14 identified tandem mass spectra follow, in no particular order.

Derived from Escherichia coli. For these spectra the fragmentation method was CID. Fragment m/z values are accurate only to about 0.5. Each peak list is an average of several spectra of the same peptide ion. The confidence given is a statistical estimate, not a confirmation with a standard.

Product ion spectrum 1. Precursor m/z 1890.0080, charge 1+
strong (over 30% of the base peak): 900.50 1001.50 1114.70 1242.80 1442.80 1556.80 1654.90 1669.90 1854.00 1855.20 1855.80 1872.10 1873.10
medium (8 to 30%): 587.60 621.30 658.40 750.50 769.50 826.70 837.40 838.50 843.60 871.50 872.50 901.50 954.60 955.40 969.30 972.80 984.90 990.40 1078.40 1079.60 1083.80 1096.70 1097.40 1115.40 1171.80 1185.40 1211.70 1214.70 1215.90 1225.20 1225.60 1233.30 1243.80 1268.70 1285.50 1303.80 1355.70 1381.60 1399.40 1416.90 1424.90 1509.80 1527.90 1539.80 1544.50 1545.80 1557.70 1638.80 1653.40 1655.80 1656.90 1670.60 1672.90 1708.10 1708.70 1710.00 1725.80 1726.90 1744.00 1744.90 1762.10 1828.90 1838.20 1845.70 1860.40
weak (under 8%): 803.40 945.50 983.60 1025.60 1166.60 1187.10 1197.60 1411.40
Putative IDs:
  GYINSLGALTGGQALQQAK (confident)
Peak labels: [(658.40, "y6"), (871.50, "b9-H2O"), (900.50, "y9"), (901.50, "y9 M+1"), (1001.50, "y10"), (1096.70, "y11-H2O"), (1114.70, "y11"), (1214.70, "b13-H2O"), (1242.80, "y13"), (1243.80, "y13 M+1"), (1303.80, "b14"), (1355.70, "y14"), (1416.90, "b15"), (1442.80, "y15"), (1539.80, "y16-NH3"), (1556.80, "y16"), (1557.70, "y16 M+1"), (1654.90, "b17-H2O"), (1655.80, "b17-H2O M+1"), (1669.90, "y17"), (1672.90, "b17"), (1744.00, "b18"), (1744.90, "b18 M+1"), (1872.10, "precursor-H2O")]

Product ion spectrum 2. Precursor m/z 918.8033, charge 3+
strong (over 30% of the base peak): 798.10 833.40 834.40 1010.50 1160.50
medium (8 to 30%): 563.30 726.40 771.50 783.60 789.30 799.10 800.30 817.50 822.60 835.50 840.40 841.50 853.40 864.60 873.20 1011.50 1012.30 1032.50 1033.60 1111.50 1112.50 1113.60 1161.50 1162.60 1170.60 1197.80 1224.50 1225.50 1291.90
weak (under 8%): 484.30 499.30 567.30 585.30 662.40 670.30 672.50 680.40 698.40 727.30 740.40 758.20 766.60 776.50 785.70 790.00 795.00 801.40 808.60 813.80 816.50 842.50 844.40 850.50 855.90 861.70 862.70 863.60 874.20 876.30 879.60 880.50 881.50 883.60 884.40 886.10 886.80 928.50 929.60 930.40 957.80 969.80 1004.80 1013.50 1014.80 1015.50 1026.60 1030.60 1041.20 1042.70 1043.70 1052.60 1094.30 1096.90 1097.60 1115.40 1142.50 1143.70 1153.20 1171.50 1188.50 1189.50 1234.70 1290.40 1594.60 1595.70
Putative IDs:
  MTKPIVFSGAQPSGELTIGNYM(+15.99)GALR (confident)
Peak labels: [(563.30, "y5"), (670.30, "b6"), (726.40, "y6"), (727.30, "y6 M+1"), (798.10, "y15++"), (817.50, "b7"), (822.60, "b16++"), (840.40, "y7"), (841.50, "y7 M+1"), (853.40, "y16-NH3++ or y16-H2O++"), (873.20, "b17++"), (1010.50, "y9"), (1011.50, "y9 M+1"), (1032.50, "b10"), (1111.50, "y10"), (1112.50, "y10 M+1"), (1160.50, "b11"), (1161.50, "b11 M+1"), (1197.80, "y23++"), (1224.50, "y11")]

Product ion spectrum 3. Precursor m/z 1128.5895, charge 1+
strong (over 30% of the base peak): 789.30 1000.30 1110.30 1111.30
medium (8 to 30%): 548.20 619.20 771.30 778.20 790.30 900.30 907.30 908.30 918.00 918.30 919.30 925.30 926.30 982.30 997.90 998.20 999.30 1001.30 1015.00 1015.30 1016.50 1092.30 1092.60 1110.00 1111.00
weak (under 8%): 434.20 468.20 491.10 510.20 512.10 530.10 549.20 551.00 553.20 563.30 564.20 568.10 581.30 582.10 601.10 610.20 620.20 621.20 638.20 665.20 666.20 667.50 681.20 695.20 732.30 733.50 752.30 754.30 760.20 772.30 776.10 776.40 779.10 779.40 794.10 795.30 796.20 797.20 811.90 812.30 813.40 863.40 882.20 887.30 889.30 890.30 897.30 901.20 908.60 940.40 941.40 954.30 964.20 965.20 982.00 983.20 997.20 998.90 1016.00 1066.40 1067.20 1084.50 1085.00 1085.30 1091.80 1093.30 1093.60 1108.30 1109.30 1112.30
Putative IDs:
  IPEGLAGGTEGK (confident)
Peak labels: [(548.20, "y6"), (549.20, "y6 M+1"), (619.20, "y7"), (771.30, "y9-H2O"), (772.30, "y9-H2O M+1"), (778.20, "b9-H2O"), (779.10, "b9-H2O M+1"), (789.30, "y9"), (790.30, "y9 M+1"), (900.30, "y10-H2O"), (901.20, "y10-H2O M+1"), (907.30, "b10-H2O"), (908.30, "b10-H2O M+1"), (918.30, "y10"), (919.30, "y10 M+1"), (925.30, "b10"), (926.30, "b10 M+1"), (982.30, "b11"), (983.20, "b11 M+1"), (1015.30, "y11"), (1110.30, "precursor-H2O")]

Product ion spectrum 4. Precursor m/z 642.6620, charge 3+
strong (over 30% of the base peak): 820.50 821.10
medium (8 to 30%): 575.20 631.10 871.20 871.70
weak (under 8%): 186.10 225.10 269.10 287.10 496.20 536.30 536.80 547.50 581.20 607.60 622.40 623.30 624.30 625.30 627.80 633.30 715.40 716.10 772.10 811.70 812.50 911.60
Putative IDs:
  NATPITNKFTNTSGFANK (fairly confident)
Peak labels: [(269.10, "b3-H2O"), (287.10, "b3"), (547.50, "y15+++"), (575.20, "y16-H2O+++"), (811.70, "y15-H2O++"), (820.50, "y15++"), (871.20, "y16++")]

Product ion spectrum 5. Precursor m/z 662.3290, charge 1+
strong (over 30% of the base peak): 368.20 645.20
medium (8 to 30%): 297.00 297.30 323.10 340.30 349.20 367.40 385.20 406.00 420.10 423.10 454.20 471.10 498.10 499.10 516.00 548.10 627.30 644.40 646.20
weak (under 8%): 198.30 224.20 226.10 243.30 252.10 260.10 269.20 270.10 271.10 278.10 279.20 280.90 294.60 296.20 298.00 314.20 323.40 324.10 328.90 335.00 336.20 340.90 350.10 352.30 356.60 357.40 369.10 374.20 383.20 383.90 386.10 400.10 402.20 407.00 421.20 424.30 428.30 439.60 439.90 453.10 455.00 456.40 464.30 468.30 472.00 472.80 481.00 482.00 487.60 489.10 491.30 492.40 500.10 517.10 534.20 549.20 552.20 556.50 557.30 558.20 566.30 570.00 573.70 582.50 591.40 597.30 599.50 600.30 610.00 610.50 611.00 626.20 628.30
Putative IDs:
  NGAAAMK (confident)
Peak labels: [(349.20, "y3"), (350.10, "y3 M+1"), (368.20, "b5-NH3"), (369.10, "b5-NH3 M+1"), (385.20, "b5"), (386.10, "b5 M+1"), (420.10, "y4"), (421.20, "y4 M+1"), (498.10, "b6-H2O"), (516.00, "b6"), (517.10, "b6 M+1"), (548.10, "y6"), (549.20, "y6 M+1"), (645.20, "precursor-NH3")]

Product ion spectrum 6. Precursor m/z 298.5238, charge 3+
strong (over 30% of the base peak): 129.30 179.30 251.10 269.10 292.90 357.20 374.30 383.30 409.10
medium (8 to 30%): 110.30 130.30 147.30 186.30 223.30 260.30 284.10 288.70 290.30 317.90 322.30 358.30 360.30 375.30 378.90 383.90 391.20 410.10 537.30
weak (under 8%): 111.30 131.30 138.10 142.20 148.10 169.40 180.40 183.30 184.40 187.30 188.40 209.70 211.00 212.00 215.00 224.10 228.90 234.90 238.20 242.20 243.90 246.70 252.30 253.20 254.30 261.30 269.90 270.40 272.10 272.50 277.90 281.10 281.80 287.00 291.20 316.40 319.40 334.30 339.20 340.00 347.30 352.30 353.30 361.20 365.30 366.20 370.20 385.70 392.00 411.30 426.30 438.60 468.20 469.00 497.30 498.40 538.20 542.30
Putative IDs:
  HITGKPIK (confident)
Peak labels: [(147.30, "y1"), (179.30, "y3++"), (251.10, "b2"), (260.30, "y2 or b5-H2O++"), (269.10, "b5++"), (292.90, "precursor-H2O+++"), (317.90, "b6++"), (322.30, "y6++"), (352.30, "b3"), (357.20, "y3"), (358.30, "y3 M+1"), (374.30, "b7++"), (378.90, "y7++"), (391.20, "b4-H2O"), (409.10, "b4"), (410.10, "b4 M+1"), (537.30, "b5"), (538.20, "b5 M+1"), (542.30, "y5")]

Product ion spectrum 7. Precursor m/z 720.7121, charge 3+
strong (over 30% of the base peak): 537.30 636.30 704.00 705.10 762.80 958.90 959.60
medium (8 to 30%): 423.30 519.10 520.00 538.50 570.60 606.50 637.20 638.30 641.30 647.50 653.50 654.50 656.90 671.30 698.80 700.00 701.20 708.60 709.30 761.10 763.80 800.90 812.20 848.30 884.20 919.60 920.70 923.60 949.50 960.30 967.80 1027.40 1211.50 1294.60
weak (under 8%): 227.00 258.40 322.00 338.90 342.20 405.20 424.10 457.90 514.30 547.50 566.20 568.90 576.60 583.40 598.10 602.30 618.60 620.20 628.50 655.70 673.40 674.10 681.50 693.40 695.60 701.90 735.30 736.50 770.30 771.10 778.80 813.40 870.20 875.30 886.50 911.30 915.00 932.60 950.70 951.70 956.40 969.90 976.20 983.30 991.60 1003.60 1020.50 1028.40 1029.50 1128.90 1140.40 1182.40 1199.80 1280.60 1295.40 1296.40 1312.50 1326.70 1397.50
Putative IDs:
  IIAEDVEGEALATLVVNTM(+15.99)R (confident)
Peak labels: [(322.00, "y2"), (405.20, "y3-H2O"), (423.30, "y3"), (424.10, "y3 M+1"), (537.30, "y4"), (570.60, "b11++"), (606.50, "b12++"), (636.30, "y5"), (637.20, "y5 M+1"), (641.30, "b6"), (656.90, "b13++"), (735.30, "y6"), (762.80, "b15++"), (770.30, "b7"), (800.90, "y15-H2O++"), (848.30, "y7"), (949.50, "y8"), (956.40, "b9"), (967.80, "y18++"), (1020.50, "y9"), (1027.40, "b10"), (1028.40, "b10 M+1"), (1211.50, "b12"), (1294.60, "b13-H2O"), (1295.40, "b13-H2O M+1")]

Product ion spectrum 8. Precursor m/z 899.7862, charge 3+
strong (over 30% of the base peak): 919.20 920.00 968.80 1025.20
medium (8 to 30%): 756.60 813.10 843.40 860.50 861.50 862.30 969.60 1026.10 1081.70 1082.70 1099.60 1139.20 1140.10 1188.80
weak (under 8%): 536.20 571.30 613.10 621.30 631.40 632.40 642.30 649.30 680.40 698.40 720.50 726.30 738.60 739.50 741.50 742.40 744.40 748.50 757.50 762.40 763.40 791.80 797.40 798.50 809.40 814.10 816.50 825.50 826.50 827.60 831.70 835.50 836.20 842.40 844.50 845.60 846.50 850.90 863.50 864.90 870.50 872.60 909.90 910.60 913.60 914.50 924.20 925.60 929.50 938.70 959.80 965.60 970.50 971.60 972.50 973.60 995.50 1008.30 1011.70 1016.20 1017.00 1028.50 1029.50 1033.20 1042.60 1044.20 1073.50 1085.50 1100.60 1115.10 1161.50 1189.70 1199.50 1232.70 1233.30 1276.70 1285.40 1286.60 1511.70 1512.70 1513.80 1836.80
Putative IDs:
  M(+15.99)SSVDILVPDLPESVADATVATWHK (confident)
Peak labels: [(536.20, "b5"), (571.30, "y4"), (649.30, "b6"), (744.40, "b7-H2O"), (756.60, "y14++"), (762.40, "b7"), (763.40, "b7 M+1"), (813.10, "y15++"), (842.40, "y7"), (843.40, "b8-H2O"), (844.50, "b8-H2O M+1"), (861.50, "b8"), (870.50, "y16++"), (913.60, "y8"), (914.50, "y8 M+1"), (919.20, "y17++"), (968.80, "y18++"), (1025.20, "y19++"), (1073.50, "b10"), (1081.70, "y20++"), (1099.60, "y10"), (1100.60, "y10 M+1"), (1139.20, "y21++"), (1188.80, "y22++"), (1511.70, "y14"), (1512.70, "y14 M+1"), (1836.80, "y17")]

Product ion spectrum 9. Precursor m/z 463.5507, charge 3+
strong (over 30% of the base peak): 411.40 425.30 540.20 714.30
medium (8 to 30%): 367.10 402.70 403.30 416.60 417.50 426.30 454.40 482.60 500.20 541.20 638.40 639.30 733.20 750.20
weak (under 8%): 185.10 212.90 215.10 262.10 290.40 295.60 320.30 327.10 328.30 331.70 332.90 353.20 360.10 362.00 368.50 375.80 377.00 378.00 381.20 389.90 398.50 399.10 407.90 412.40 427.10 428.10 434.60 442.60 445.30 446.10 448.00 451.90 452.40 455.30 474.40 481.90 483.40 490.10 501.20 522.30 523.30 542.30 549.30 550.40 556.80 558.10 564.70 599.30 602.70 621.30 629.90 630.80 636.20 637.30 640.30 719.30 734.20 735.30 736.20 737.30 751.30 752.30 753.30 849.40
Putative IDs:
  LC(+57.02)HAPGNVDYSR (confident)
Peak labels: [(262.10, "y2"), (375.80, "b7++"), (411.40, "b3"), (412.40, "b3 M+1"), (416.60, "b8-H2O++ or b8-NH3++"), (425.30, "y3 or b8++"), (454.40, "y8++"), (482.60, "b9++"), (522.30, "y4-H2O"), (540.20, "y4"), (541.20, "y4 M+1"), (636.20, "b6"), (638.40, "y11++"), (639.30, "y5"), (640.30, "y5 M+1"), (750.20, "b7"), (751.30, "b7 M+1")]

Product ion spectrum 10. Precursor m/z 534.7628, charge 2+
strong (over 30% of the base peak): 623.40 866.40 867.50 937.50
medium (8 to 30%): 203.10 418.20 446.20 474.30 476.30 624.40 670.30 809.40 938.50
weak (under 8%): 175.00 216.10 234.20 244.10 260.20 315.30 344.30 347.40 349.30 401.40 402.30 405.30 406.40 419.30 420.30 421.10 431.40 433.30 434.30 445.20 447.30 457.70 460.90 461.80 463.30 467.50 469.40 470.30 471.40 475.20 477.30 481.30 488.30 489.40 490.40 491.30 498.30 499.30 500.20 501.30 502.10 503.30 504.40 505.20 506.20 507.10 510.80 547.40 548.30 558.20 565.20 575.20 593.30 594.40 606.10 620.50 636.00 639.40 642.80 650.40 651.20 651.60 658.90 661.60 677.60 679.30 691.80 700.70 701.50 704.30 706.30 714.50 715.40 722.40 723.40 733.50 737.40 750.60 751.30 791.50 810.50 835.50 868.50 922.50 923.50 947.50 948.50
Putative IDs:
  MAGWFELSK (confident)
Peak labels: [(203.10, "b2"), (234.20, "y2"), (260.20, "b3"), (418.20, "a4"), (446.20, "b4"), (447.30, "b4 M+1"), (476.30, "y4"), (477.30, "y4 M+1"), (593.30, "b5"), (594.40, "b5 M+1"), (623.40, "y5"), (624.40, "y5 M+1"), (722.40, "b6"), (791.50, "y6-H2O"), (809.40, "y6"), (810.50, "y6 M+1"), (835.50, "b7"), (866.40, "y7"), (867.50, "y7 M+1"), (922.50, "b8"), (937.50, "y8"), (938.50, "y8 M+1")]

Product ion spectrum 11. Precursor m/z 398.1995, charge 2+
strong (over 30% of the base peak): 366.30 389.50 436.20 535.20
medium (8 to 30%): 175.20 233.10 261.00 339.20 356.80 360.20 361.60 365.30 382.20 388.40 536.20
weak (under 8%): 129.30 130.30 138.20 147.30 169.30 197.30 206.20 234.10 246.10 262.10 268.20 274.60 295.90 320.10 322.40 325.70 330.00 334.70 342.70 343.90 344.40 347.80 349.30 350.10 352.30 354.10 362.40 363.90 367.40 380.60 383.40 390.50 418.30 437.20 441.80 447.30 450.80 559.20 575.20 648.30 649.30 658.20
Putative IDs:
  M(+15.99)LVSSDK (confident)
Peak labels: [(233.10, "a2"), (261.00, "b2"), (262.10, "y2"), (268.20, "y5++"), (360.20, "b3"), (389.50, "precursor-H2O++"), (436.20, "y4"), (437.20, "y4 M+1"), (535.20, "y5"), (536.20, "y5 M+1"), (648.30, "y6"), (649.30, "b6")]

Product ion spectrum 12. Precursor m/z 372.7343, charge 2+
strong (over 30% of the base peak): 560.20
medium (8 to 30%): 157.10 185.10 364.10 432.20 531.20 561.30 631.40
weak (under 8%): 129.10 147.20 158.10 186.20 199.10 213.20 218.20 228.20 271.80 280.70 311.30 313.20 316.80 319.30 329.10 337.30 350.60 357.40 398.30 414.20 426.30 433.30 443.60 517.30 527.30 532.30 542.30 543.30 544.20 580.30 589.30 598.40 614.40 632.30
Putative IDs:
  LAQLTAK (confident)
Peak labels: [(147.20, "y1"), (157.10, "a2"), (185.10, "b2"), (218.20, "y2"), (280.70, "y5++"), (313.20, "b3"), (319.30, "y3"), (432.20, "y4"), (433.30, "y4 M+1"), (542.30, "y5-H2O"), (543.30, "y5-NH3"), (544.20, "y5-NH3 M+1"), (560.20, "y5"), (561.30, "y5 M+1"), (631.40, "y6"), (632.30, "y6 M+1")]

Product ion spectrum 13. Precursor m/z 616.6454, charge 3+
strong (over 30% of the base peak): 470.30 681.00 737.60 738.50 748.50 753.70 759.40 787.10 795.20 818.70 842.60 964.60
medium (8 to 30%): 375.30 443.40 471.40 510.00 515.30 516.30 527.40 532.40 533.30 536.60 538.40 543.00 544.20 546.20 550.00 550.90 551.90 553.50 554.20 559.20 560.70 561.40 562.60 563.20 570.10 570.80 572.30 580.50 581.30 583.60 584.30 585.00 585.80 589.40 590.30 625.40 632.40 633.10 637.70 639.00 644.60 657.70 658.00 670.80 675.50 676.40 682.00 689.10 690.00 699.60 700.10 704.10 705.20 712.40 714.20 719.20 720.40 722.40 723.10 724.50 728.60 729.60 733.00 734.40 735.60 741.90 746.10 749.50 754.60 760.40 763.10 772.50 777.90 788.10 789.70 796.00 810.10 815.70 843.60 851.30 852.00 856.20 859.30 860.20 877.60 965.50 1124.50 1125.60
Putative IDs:
  M(+15.99)QVLHVC(+57.02)SEMFPLLK (confident)
Peak labels: [(375.30, "b3"), (470.30, "y4"), (471.40, "y4 M+1"), (550.90, "b9++"), (625.40, "b5"), (681.00, "y11++"), (724.50, "b6"), (737.60, "y12++"), (748.50, "y6"), (749.50, "y6 M+1"), (787.10, "y13++"), (795.20, "b13++"), (877.60, "y7"), (964.60, "y8"), (965.50, "y8 M+1"), (1124.50, "y9"), (1125.60, "y9 M+1")]

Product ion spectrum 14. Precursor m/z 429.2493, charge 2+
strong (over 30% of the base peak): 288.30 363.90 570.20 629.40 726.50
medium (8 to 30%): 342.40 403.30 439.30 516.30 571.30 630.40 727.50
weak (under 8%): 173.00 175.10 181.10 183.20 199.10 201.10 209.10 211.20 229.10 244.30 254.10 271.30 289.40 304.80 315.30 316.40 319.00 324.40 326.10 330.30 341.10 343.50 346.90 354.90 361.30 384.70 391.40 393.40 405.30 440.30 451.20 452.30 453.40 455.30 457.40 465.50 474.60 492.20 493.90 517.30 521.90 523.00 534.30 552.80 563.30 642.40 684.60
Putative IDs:
  MPLLDIR (confident)
Peak labels: [(175.10, "y1"), (201.10, "a2"), (211.20, "b2-H2O"), (229.10, "b2"), (288.30, "y2"), (342.40, "b3"), (363.90, "y6++"), (403.30, "y3"), (455.30, "b4"), (516.30, "y4"), (517.30, "y4 M+1"), (570.20, "b5"), (571.30, "b5 M+1"), (629.40, "y5"), (630.40, "y5 M+1"), (726.50, "y6"), (727.50, "y6 M+1")]